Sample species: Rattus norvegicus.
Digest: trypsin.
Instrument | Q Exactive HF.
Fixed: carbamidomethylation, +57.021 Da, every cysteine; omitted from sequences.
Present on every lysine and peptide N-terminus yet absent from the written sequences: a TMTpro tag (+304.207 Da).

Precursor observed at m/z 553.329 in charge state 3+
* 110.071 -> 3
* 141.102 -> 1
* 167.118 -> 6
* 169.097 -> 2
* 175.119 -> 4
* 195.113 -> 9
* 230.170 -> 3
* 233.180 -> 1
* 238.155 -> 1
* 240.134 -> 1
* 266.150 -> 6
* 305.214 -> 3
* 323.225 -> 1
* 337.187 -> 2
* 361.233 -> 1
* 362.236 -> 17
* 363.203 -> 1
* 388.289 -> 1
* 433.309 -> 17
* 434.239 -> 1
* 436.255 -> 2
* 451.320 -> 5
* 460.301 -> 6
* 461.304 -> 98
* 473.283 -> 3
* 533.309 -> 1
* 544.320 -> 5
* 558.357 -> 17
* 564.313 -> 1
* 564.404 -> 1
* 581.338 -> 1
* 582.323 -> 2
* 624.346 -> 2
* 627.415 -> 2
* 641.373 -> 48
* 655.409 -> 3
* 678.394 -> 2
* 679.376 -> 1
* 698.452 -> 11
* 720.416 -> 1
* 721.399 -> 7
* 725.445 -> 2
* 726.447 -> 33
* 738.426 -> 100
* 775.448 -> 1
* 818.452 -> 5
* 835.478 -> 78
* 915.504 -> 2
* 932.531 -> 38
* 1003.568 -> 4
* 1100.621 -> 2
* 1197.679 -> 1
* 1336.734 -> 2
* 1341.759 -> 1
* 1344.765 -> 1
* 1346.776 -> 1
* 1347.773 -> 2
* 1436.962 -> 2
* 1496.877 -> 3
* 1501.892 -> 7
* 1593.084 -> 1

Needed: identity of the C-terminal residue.
Arginine, written R.

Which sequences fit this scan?
GVPPAPPPPAAVQR
Confidence: 99%

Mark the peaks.
141.102  internal PA-CO
167.118  internal PP-CO
169.097  internal PA
175.119  y1
195.113  internal PP
240.134  internal PAA
266.150  internal PPA
305.214  tag ion
337.187  internal PPAA
362.236  b1
363.203  internal PPAP
433.309  a2
434.239  internal PPPAA
436.255  internal PPAAV
461.304  b2
473.283  y4
533.309  internal PPPAAV
544.320  y5
558.357  b3
564.313  internal PPAAVQ
624.346  y6-NH3
627.415  a4
641.373  y6
655.409  b4
698.452  a5
721.399  y7-NH3
726.447  b5
738.426  y7
818.452  y8-NH3
835.478  y8
915.504  y9-NH3
932.531  y9
1003.568  y10
1100.621  y11
1197.679  y12

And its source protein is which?
Potassium/sodium hyperpolarization-activated cyclic nucleotide-gated channel 1 (Hcn1, Q9JKB0), residues 868 to 881.